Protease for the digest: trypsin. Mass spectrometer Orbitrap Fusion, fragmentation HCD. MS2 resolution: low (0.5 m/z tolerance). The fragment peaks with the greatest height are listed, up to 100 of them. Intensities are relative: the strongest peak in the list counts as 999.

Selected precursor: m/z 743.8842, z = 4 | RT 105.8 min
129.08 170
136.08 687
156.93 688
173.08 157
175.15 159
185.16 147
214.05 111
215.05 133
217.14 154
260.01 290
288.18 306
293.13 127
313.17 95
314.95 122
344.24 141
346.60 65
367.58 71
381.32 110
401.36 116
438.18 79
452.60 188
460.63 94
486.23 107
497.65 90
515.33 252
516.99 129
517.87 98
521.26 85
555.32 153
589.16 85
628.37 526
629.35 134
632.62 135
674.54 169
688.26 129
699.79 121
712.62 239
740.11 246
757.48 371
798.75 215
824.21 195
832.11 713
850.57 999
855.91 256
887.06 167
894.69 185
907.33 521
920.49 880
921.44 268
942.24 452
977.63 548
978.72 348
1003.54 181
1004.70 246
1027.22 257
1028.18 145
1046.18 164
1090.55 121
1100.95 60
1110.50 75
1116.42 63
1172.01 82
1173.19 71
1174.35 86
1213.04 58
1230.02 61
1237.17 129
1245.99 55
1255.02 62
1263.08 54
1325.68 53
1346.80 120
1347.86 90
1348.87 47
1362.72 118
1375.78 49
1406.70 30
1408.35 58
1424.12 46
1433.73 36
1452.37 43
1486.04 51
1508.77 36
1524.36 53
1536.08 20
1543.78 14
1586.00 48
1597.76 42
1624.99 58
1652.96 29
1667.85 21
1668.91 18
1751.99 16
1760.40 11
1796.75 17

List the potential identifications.
TWSEKDLRELFEQYGAVYEINILR
Confidence in the match: confident

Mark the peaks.
136.08	imm(Y)
175.15	y1
288.18	y2
314.95	y5^2
401.36	y3
486.23	b4-18
515.33	y4
555.32	b13^3
628.37	y5
629.35	y5 iso1
757.48	y6
832.11	b13^2
920.49	y7
921.44	y7 iso1
942.24	b15^2
977.63	b16^2
1027.22	b17^2
1090.55	y9

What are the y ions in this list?
y1, y2, y3, y4, y5, y6, y7 and y9.

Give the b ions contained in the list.
b13, b15, b16 and b17.